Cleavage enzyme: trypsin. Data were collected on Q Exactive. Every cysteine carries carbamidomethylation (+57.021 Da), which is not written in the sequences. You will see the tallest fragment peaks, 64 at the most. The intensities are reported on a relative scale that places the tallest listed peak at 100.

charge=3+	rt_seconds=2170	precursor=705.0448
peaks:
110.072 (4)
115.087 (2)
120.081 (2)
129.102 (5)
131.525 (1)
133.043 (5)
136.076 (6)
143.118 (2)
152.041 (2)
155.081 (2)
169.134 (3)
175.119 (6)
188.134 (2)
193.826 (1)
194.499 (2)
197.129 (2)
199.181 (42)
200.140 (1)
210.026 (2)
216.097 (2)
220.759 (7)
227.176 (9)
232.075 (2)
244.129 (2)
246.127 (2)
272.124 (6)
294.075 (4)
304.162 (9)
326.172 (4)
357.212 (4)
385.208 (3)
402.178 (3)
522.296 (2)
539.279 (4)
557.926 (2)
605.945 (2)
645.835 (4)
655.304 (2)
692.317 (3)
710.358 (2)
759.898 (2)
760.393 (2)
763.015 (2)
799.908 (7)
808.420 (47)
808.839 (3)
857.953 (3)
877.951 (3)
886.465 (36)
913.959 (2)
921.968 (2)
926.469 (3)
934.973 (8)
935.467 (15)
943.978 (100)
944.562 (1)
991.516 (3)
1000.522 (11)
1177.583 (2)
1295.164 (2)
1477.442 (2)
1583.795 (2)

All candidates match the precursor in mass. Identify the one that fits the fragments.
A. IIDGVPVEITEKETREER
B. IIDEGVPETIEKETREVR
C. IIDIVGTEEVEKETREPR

The peptide is IIDGVPVEITEKETREER (A). Number of matched b and y ions: 12 for A, 5 for B and 5 for C.

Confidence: 0.99
Peak labels: [(169.13, "VP-28 internal"), (175.12, "y1"), (197.13, "VP internal"), (199.18, "a2"), (227.18, "b2"), (272.12, "DGV internal"), (304.16, "y2"), (326.17, "PVE internal"), (385.21, "IDGV internal"), (645.84, "y10^2"), (710.36, "y11^2"), (759.90, "y12^2"), (760.39, "y12^2 M+1"), (799.91, "y13-17^2"), (808.42, "y13^2"), (857.95, "y14^2"), (877.95, "y15-17^2"), (886.47, "y15^2"), (934.97, "y16-18^2"), (935.47, "y16-17^2"), (943.98, "y16^2"), (991.52, "y17-18^2"), (1000.52, "y17^2"), (1177.58, "y9")]